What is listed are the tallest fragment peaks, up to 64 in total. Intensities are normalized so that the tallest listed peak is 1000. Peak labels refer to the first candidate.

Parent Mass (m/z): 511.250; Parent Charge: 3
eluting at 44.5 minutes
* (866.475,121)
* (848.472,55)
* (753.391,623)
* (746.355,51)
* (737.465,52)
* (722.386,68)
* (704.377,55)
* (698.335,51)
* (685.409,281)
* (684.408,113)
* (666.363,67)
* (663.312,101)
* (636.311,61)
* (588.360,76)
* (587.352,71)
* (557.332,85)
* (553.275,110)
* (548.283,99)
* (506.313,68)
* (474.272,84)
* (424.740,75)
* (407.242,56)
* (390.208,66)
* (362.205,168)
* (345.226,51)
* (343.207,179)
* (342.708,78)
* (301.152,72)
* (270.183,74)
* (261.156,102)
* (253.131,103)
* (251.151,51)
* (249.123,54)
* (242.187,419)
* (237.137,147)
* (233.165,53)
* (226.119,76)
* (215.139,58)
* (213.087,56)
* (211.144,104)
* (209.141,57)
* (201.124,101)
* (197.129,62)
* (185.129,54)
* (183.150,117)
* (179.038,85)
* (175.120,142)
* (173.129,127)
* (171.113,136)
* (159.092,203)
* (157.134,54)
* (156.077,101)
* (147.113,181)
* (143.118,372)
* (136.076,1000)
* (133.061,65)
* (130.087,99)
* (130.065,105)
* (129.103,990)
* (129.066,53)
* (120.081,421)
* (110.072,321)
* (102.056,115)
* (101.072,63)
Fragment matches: 102.06 is imm(E), 110.07 is imm(H), 129.10 is y1-H2O+, 130.09 is y1-NH3+, 143.12 is a2+, 147.11 is y1+, 159.09 is imm(W), 171.11 is b2+, 242.19 is a3+, 261.16 is y2+, 270.18 is b3+, 362.21 is y3+, 407.24 is b4+, 506.31 is b5+, 548.28 is y4+, 663.31 is y5+, 704.38 is b7-H2O+, 722.39 is b7+, 746.36 is y6-CH4SO+
Hits:
1. GLVHVSEM[+15.9949]DWTNK (confidence 99%)
Mods: oxidation on M8; Elemental formula: C66H102N18O22S; Matched intensity: 39%; Bonds covered: 10 of 12; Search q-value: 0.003; Precursor neutral mass: 1530.728 Da; Cleavage: one end was not made by the enzyme; Order not fixed by the main ion series: G1-L2, S6-E7

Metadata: The sample was digested using trypsin. Mass spectrometer: Q Exactive. Fragmentation method: HCD.